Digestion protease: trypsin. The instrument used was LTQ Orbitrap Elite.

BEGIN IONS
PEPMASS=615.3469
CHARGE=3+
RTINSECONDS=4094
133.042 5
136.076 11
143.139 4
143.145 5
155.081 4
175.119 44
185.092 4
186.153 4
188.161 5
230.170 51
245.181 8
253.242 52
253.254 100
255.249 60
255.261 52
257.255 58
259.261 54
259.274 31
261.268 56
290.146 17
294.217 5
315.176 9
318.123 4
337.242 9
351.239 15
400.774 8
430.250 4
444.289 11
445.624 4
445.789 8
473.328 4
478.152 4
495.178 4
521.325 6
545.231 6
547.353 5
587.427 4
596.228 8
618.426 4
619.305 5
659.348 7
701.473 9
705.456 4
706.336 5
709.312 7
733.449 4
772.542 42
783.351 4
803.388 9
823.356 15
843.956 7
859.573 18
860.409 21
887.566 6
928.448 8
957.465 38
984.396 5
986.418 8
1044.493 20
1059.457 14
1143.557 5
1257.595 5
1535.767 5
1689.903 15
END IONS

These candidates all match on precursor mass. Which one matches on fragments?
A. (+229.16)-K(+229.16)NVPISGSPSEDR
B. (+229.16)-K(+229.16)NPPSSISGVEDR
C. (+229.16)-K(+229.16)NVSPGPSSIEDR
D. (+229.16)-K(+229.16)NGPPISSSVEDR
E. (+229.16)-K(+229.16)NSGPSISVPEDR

C: (+229.16)-K(+229.16)NVSPGPSSIEDR. Tally of matched b and y ions: 10 for A, 8 for B, 18 for C, 8 for D and 8 for E.

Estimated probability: 99%
Identified fragments: {"175.119": "y1", "290.146": "y2", "619.305": "y5", "706.336": "y6", "803.388": "y7", "860.409": "y8", "957.465": "y9", "1044.493": "y10", "1143.557": "y11", "1257.595": "y12", "587.427": "b1", "294.217": "b1++", "701.473": "b2", "351.239": "b2++", "400.774": "b3++", "887.566": "b4", "444.289": "b4++", "521.325": "b6++", "772.542": "a3", "859.573": "a4", "230.170": "tag ion"}